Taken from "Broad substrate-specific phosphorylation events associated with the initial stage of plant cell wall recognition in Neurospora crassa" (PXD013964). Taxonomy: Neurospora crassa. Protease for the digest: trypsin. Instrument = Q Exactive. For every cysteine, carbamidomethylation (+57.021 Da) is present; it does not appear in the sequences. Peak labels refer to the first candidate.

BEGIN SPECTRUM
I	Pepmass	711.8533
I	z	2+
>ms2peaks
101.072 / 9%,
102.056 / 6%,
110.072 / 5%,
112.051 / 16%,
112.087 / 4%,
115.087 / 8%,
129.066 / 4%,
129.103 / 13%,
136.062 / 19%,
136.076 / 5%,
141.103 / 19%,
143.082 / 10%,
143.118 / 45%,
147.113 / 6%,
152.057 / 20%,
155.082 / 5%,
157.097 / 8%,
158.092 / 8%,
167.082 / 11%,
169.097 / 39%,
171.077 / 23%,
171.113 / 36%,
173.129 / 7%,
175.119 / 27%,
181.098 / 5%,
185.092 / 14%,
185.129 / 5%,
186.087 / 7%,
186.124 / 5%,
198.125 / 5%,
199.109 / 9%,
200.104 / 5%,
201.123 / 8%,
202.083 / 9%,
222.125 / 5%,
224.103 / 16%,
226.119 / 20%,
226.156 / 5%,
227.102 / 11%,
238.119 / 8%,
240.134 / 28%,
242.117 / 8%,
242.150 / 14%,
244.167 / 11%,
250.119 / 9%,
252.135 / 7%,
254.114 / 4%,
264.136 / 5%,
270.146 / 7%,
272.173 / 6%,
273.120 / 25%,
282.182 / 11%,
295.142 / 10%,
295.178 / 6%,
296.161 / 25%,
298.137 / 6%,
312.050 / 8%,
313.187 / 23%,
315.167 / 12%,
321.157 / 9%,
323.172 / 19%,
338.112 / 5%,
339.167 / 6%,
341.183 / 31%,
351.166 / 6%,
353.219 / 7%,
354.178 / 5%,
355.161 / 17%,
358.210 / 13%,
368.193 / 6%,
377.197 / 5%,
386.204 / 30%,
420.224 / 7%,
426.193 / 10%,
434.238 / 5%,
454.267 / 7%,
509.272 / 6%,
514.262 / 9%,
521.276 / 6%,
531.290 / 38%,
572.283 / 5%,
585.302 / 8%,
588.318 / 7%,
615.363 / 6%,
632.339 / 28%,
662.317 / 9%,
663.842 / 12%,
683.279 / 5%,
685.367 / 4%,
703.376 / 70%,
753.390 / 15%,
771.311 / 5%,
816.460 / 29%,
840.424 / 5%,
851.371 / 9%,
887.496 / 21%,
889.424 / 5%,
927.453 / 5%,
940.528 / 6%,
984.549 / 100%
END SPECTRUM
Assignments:
* 175.119 = y(1) +R
* 434.238 = y(4) +TSA
* 531.290 = y(5) +P
* 632.339 = y(6) +T
* 703.376 = y(7) +A
* 816.460 = y(8) +I
* 887.496 = y(9) +A
* 984.549 = y(10) +P
* 171.113 = b(2) +AV
* 338.112 = b(3) +S(ph)
* 158.092 = y(1)-17
* 514.262 = y(5)-17
* 685.367 = y(7)-18
* 240.134 = b(3)-98
* 341.183 = b(4)-98
* 509.272 = b(6)-98
* 143.118 = a(2)
* 252.135 = TPA-18 internal
* 270.146 = TPA internal
* 282.182 = PAI internal
* 353.219 = PAIA internal
* 454.267 = PAIAT internal
* 112.087 = Imm-R-17
Top hit: AVS(ph)TPAIATPTSAR
Assignment confidence: 80%
Could also be: AVST(ph)PAIATPTSAR (20%)
From protein: Uncharacterized protein (NCU04088, Q7RWM1)
Residues: 227-240
Measured neutral mass: 1421.692 Da